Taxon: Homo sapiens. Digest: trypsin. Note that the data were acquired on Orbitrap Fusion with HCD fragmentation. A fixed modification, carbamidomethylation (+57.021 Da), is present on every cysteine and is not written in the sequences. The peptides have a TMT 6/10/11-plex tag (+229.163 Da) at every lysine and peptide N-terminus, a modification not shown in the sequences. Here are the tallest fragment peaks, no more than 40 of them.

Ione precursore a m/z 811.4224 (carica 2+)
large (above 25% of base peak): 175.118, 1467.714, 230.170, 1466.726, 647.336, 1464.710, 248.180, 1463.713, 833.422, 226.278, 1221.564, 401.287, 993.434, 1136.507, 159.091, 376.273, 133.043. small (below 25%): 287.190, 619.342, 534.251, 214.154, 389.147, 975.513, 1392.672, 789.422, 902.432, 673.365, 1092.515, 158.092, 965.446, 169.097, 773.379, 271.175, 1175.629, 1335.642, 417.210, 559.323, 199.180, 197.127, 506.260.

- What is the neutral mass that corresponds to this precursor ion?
  1620.830 Da, obtained as 2 × (m/z − 1.00728).

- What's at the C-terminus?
  Arginine, symbol R.

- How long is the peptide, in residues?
  11 residues long.

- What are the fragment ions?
  133.043 = imm(C(cam)) | 158.092 = y1-NH3 | 159.091 = imm(W) | 175.118 = y1 | 230.170 = whole tag | 271.175 = y2-NH3 | 287.190 = b1 | 389.147 = CVE internal | 401.287 = y3 | 506.260 = a3 | 534.251 = b3 | 619.342 = a4 | 647.336 = b4 | 789.422 = y6 | 833.422 = b5 | 965.446 = a6 | 975.513 = y7 | 993.434 = b6 | 1092.515 = b7 | 1175.629 = y9 | 1221.564 = b8 | 1335.642 = y10

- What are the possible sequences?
  - GCSLWCVELIR (99%)

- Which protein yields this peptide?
  Queuosine 5'-phosphate N-glycosylase/hydrolase (QNG1, Q5T6V5), residues 280 to 290.

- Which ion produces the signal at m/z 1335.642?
  The peak at m/z 1335.642 belongs to y10, i.e. the last 10 residues (CSLWCVELIR), charge 1+.